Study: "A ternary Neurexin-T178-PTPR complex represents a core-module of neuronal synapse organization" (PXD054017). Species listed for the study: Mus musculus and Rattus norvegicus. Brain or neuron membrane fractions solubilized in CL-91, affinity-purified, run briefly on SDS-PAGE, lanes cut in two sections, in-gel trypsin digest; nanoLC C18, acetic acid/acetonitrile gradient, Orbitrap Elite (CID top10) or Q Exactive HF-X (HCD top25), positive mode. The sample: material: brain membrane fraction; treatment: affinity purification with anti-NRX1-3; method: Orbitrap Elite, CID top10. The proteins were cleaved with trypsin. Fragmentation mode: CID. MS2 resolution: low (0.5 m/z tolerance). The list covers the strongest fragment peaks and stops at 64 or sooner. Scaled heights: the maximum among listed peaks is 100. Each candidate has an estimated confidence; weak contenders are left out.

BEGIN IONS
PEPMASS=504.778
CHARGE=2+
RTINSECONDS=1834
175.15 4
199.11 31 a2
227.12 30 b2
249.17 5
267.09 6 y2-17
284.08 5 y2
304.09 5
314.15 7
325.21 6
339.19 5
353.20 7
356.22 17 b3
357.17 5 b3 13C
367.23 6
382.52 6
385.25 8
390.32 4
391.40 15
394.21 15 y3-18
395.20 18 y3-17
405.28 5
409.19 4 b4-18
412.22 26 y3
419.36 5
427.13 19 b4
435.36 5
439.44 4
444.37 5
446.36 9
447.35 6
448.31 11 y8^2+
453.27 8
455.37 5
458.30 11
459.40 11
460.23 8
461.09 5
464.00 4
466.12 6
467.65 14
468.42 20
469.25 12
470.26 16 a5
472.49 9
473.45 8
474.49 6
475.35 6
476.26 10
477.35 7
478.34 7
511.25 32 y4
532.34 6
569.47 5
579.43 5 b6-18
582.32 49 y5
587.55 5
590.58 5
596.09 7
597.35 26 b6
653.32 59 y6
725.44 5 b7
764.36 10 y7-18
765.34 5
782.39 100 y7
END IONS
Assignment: LLEAAVQQH (99%)
Bond coverage: 7 of 8
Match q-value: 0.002
Specificity: one end was not made by the enzyme
Residues whose order the peaks leave open: Q8-H9